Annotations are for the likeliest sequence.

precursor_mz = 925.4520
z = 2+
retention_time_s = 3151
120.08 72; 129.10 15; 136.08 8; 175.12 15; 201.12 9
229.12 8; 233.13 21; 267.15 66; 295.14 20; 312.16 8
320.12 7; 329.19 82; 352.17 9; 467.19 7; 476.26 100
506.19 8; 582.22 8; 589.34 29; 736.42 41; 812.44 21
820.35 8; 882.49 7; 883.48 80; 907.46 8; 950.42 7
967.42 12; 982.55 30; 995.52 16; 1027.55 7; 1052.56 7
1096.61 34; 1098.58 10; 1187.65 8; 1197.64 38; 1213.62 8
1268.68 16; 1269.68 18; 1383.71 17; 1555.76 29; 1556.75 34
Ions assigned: y1 = 175.12; y3 = 329.19; y4 = 476.26; y5 = 589.34; y6 = 736.42; y7 = 883.48; y8 = 982.55; y9 = 1096.61; y10 = 1197.64; y11 = 1268.68; y12 = 1383.71; y14 = 1555.76; b2 = 295.14; b3 = 352.17; b4 = 467.19; b5 = 582.22; b9 = 967.42; y3-NH3 = 312.16; a2 = 267.15; int. FGD = 320.12; immonium F = 120.08; y11 M+1 = 1269.68; y14 M+1 = 1556.75
Assignment: FFGDDATNVFFIFPGR
Probability: 0.99
Modified residues: none; Molecular formula: C90H120N20O23; Monoisotopic mass: 1848.8835 Da; Mass error: +3.2 ppm; Explained intensity: 81%; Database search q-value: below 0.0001; Protein: Uncharacterized protein (Celly_1891, F0RCL7); Organism: Cellulophaga lytica

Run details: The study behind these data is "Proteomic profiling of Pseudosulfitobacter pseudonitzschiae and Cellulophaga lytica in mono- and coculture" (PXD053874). The study's record names Cellulophaga lytica and Pseudosulfitobacter pseudonitzschiae. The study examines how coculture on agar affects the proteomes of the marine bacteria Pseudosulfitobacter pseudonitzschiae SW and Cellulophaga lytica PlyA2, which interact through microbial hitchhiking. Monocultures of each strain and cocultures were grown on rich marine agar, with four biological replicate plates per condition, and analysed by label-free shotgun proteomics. The sample: material: cells from agar colonies; medium: RMAR agar (1.2% agar). The enzyme used for digestion was trypsin. The measurements used Orbitrap Exploris 480 as the mass spectrometer and HCD for fragmentation.